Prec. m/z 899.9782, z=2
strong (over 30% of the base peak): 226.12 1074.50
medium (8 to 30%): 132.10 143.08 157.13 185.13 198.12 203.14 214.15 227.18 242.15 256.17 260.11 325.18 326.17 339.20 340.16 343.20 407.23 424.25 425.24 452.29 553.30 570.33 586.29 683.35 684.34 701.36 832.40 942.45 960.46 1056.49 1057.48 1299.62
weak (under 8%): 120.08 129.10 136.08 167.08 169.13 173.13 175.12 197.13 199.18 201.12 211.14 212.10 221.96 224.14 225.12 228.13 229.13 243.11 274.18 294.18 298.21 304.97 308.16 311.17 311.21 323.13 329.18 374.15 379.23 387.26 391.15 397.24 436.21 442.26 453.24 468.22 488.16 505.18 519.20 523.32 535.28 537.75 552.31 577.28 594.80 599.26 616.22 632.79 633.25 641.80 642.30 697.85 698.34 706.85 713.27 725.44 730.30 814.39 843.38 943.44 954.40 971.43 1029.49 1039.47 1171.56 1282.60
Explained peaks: 132.10 -> y1 +L, 203.14 -> y2 +A, 274.18 -> y3 +A, 387.26 -> y4 +L, 242.15 -> b2 +QL, 343.20 -> b3 +T, 442.26 -> b4 +V, 570.33 -> b5 +Q, 701.36 -> b6 +M, 832.40 -> b7 +M, 960.46 -> b8 +Q, 1074.50 -> b9 +N, 1171.56 -> b10 +P, 1299.62 -> b11 +Q, 185.13 -> y2-H2O, 256.17 -> y3-H2O, 224.14 -> b2-H2O, 225.12 -> b2-NH3, 325.18 -> b3-H2O, 326.17 -> b3-NH3, 424.25 -> b4-H2O, 425.24 -> b4-NH3, 552.31 -> b5-H2O, 553.30 -> b5-NH3, 683.35 -> b6-H2O, 684.34 -> b6-NH3, 814.39 -> b7-H2O, 942.45 -> b8-H2O, 943.44 -> b8-NH3, 1056.49 -> b9-H2O, 1057.48 -> b9-NH3, 214.15 -> a2, 143.08 -> int. AA, 173.13 -> int. TV-CO, 198.12 -> int. PQ-CO, 199.18 -> int. IL-CO, 201.12 -> int. TV, 212.10 -> int. NP, 226.12 -> int. PQ, 227.18 -> int. IL, 228.13 -> int. VQ, 243.11 -> int. QN, 260.11 -> int. QM, 298.21 -> int. ILA, 311.17 -> int. TVQ-H2O, 329.18 -> int. TVQ, 339.20 -> int. PQI, 340.16 -> int. QNP, 374.15 -> int. MQN, 391.15 -> int. QMM, 452.29 -> int. PQIL, 453.24 -> int. NPQI, 468.22 -> int. QNPQ, 505.18 -> int. MMQN, 519.20 -> int. QMMQ, 523.32 -> int. PQILA
Peptide: QLTVQMMQNPQILAAL (confidence 0.99)
Modified residues: none | Theoretical neutral mass: 1797.9481 Da | Explained intensity: 77% | Cleavages seen: 14 of 15 | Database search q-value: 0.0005 | From protein: Nucleosome assembly protein 1-like 1 (Nap1l1, P28656) | Position in protein: 37-52 | Species: Mus musculus | Peptide ends: one end was not made by the enzyme | Stretches of unproven order: Q1-L2

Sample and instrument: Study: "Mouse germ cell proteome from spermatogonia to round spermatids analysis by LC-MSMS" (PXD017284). The analysed material came from Mus musculus. Sample conditions: material: male germ cells; fraction: fraction 5. Proteins were proteolysed with trypsin. Instrument: Q Exactive HF, HCD.